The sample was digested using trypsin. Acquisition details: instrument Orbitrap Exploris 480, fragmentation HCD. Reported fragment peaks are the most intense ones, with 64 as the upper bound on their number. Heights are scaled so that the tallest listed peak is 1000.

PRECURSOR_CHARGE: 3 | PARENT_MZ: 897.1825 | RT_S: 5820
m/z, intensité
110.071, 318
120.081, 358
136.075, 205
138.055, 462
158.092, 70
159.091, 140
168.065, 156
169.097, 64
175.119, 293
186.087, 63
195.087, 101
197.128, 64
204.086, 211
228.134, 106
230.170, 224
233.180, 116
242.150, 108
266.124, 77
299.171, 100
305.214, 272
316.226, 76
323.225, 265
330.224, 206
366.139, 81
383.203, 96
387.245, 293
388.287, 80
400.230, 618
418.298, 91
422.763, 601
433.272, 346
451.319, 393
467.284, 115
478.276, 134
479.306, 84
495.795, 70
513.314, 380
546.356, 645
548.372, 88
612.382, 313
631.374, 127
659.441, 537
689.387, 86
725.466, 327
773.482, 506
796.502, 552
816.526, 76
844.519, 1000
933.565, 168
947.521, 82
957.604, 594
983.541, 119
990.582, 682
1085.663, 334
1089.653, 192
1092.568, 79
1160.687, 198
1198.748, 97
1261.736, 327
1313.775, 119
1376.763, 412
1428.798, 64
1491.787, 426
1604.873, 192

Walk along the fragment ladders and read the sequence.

A precursor at m/z 897.1825 with charge 3+ means a neutral mass of 2688.526 Da.

With water plus a proton (19.018) as the starting point, the y ladder from the C-terminus reads:
y1 175.119: +156.101 = R
y? 400.230: +225.111 = a gap consistent with P + Q
y? 513.314: +113.084 = L/I
y? 612.382: +99.068 = V
y? 725.466: +113.084 = L/I
y? 796.502: +71.036 = A
y? 933.565: +137.063 = H
y? 990.582: +57.017 = G
y? 1089.653: +99.071 = V
y? 1160.687: +71.034 = A
y? 1261.736: +101.049 = T
y? 1376.763: +115.027 = maybe D
y? 1491.787: +115.024 = maybe D
y? 1604.873: +113.086 = L/I
From the final y ion to the full peptide (MH+): 1084.66 = an unassigned stretch

b ions in order from the N-terminus, measured from a proton (1.007):
b1 433.272: +432.265 = Q with the terminal +304.21
b2 546.356: +113.084 = L/I
b3 659.441: +113.085 = L/I
b4 773.482: +114.041 = N
b5 844.519: +71.037 = A
b6 957.604: +113.085 = L/I
b7 1085.663: +128.059 = Q
b8 1198.748: +113.085 = L/I
b9 1313.775: +115.027 = maybe D
b10 1428.798: +115.023 = maybe D

Putting the steps together: [+304.2071]-QLLNALQL(115.027 Da)(115.023 Da)TAVGHALVL(225.111 Da)R. This is not a full sequence. Any L could be I.

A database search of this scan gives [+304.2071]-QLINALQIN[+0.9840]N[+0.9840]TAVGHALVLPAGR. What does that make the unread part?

N[+0.9840] weighs 115.027, for the gap of 115.027.
N[+0.9840] weighs 115.027, for the gap of 115.023.
PAG weighs 225.111, for the gap of 225.111.
Calculated mass 2688.525 Da; observed 2688.526 Da.

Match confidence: 99%
Explained peaks:
y1: 175.119
y4: 400.230
y5: 513.314
y6: 612.382
y7: 725.466
y8: 796.502
y9: 933.565
y9++: 467.284
y10: 990.582
y10++: 495.795
y11: 1089.653
y12: 1160.687
y13: 1261.736
y13++: 631.374
y14: 1376.763
y15: 1491.787
y16: 1604.873
b1: 433.272
b2: 546.356
b3: 659.441
b4: 773.482
b5: 844.519
b6: 957.604
b7: 1085.663
b8: 1198.748
b9: 1313.775
b10: 1428.798
b15++: 947.521
y1-NH3: 158.092
y4-NH3: 383.203
a5: 816.526
internal PA: 169.097
internal NA: 186.087
internal GH: 195.087
internal IN: 228.134
internal LQ: 242.150
internal GHA: 266.124
internal INA: 299.171
imm H: 110.071
intact tag: 305.214